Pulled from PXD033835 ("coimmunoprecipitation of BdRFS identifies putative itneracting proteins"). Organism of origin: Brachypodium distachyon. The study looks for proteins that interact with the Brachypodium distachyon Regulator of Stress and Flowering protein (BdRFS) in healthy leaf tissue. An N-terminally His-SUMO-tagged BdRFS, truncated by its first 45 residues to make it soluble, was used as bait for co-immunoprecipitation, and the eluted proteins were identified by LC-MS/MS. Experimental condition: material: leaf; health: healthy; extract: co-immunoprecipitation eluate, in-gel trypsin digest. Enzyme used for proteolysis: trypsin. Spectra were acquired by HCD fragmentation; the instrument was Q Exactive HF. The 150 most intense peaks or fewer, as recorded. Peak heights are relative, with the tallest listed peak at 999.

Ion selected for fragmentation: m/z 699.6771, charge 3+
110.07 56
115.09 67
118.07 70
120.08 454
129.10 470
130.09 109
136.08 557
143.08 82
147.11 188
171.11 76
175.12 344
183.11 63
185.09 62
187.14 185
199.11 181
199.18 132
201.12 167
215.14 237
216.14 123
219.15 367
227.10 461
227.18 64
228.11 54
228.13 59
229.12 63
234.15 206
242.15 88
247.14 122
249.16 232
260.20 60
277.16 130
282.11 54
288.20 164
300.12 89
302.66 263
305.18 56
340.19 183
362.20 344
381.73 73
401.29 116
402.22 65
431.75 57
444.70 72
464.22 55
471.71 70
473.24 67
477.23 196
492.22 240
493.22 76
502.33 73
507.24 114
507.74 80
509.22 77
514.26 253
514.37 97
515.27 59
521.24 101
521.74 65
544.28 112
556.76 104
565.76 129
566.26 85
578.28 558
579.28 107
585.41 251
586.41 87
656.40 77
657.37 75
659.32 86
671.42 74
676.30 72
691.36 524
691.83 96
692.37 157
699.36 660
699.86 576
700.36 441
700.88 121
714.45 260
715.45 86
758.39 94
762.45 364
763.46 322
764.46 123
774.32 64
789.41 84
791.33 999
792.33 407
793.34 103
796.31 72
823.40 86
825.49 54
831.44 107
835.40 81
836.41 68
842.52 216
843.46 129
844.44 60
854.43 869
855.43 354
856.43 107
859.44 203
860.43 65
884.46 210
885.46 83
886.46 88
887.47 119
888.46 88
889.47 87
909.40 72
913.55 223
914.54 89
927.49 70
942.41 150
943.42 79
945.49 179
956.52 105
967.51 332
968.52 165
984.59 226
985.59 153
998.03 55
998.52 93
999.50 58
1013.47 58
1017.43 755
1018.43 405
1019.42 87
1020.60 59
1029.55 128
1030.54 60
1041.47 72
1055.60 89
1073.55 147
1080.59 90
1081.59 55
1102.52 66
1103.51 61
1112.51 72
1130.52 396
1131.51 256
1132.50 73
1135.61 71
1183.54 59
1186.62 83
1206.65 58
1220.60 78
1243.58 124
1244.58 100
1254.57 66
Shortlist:
- RDGYPSDPELIYLTDGASK | 0.99
Theoretical neutral mass: 2096.0062 Da
Error: +1.6 ppm
Explained intensity: 42%
Cleavages seen: 14 of 18
Source protein: Alanine aminotransferase 2 (BRADI_1g59220v3, A0A2K2DSF5)
Residues: 123-141
Organism: Brachypodium distachyon
Observed mass: 2096.009 Da
Order not fixed by the main ion series: R1-Y4, P5-S6
Fragment annotation: 129.10: y1-H2O | 130.09: y1-NH3 | 136.08: imm Y | 147.11: y1 | 216.14: y2-H2O | 234.15: y2 | 282.11: internal PSD-H2O | 300.12: internal PSD | 305.18: y3 | 340.19: internal PEL | 362.20: y4 | 444.70: b8(2+) | 464.22: a4 | 477.23: y5 | 492.22: b4 | 493.22: b4+i | 509.22: b9(2+) | 556.76: b10-H2O(2+) | 565.76: b10(2+) | 578.28: y6 | 579.28: y6+i | 676.30: b6 | 691.36: y7 | 692.37: y7+i | 774.32: b7-NH3 | 791.33: b7 | 792.33: b7+i | 793.34: b7+2i | 854.43: y8 | 855.43: y8+i | 856.43: y8+2i | 967.51: y9 | 1017.43: b9 | 1018.43: b9+i | 1019.42: b9+2i | 1080.59: y10 | 1081.59: y10+i | 1102.52: a10 | 1112.51: b10-H2O | 1130.52: b10 | 1131.51: b10+i | 1243.58: b11 | 1244.58: b11+i